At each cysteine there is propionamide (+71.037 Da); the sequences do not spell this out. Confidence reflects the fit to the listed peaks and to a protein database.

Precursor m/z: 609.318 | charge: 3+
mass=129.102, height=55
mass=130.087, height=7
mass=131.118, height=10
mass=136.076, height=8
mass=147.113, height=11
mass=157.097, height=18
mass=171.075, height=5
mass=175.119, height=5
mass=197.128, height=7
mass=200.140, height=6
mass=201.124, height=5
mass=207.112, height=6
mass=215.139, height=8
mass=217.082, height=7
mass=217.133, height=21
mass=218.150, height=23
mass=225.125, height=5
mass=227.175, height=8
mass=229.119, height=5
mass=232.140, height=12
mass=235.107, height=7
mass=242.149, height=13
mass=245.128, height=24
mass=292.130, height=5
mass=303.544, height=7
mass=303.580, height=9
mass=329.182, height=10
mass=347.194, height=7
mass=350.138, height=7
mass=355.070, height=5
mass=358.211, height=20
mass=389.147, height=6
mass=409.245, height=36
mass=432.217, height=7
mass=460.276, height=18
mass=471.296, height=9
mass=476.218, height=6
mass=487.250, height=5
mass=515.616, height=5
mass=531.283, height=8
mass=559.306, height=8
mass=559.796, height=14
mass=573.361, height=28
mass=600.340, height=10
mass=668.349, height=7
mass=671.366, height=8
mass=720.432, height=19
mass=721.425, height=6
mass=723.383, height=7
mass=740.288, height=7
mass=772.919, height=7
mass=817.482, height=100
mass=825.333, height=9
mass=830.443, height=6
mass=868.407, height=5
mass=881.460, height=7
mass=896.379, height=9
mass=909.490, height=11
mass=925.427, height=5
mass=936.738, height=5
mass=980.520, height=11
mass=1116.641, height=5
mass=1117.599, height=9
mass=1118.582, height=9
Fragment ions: y_1+ +K at 147.113, y_2+ +A at 218.150, y_3+ +E at 347.194, y_4+ +L at 460.276, y_5+ +L at 573.361, y_6+ +F at 720.432, y_7+ +P at 817.482, y_7++ at 409.245, y_10+ +DAL at 1116.641, b_2+ +GV at 157.097, b_5+ +DGF at 476.218, b_9+ at 896.379, y_1-NH3+ at 130.087, y_2-H2O+ at 200.140, y_2-NH3+ at 201.124, y_3-H2O+ at 329.182, a_2+ at 129.102, internal FS-CO at 207.112, internal PF-CO at 217.133, internal LL at 227.175, internal FS at 235.107, internal PF at 245.128, internal GFS at 292.130, internal SFD at 350.138, internal LPF at 358.211, internal LPFL at 471.296, internal PFLLE at 600.340
Sequence: GVDGFSFDALPFLLEAK, 99%
PTMs: none; Formula: C87H128N18O25; Calculated mass: 1824.9298 Da; Intensity explained: 63%; Backbone bonds with an ion: 11 of 16; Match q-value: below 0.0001; From protein: Amino acid transporter heavy chain SLC3A1 (SLC3A1, Q3SZF7); Protein positions: 307-323; Order taken from the database: G1-V2, D3-F5, S6-F7, D8-A9

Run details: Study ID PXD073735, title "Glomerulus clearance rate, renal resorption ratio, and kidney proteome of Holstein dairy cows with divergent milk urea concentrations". Organism(s): Bos taurus. Recorded for this sample: strain: German Holstein; material: kidney cortex and medulla; medium: total mixed ration, 15% crude protein. Cleavage enzyme: trypsin. Spectrometer: Q Exactive HF.